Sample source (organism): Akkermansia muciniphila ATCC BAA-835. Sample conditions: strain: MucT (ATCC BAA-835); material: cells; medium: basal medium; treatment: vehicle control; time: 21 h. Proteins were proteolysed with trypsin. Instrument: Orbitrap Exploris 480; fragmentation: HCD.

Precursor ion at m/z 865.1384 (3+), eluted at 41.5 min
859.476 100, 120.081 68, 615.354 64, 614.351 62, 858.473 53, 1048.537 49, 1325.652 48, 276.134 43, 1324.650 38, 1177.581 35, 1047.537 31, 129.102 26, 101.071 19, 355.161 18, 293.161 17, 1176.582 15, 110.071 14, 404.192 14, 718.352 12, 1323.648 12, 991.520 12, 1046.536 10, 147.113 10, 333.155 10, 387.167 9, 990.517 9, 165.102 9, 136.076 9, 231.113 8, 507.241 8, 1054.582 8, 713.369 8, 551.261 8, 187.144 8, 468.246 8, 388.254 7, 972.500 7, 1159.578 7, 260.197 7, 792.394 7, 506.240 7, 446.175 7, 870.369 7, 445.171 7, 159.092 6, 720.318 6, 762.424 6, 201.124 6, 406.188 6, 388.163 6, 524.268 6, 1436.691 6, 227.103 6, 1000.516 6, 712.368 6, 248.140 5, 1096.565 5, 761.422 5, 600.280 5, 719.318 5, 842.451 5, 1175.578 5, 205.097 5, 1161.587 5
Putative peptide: TLDGVLWLNDSKATNLHALEAALK, possible, 60%
Measured neutral mass: 2592.393 Da
Identified fragments: 110.07 is imm. H, 129.10 is y1-H2O+, 147.11 is y1+, 159.09 is imm. W, 187.14 is a2+, 260.20 is y2+, 468.25 is b5-H2O+, 859.48 is parent-NH3+++, 1054.58 is y19++, 1096.57 is b20++, 1325.65 is b12-NH3+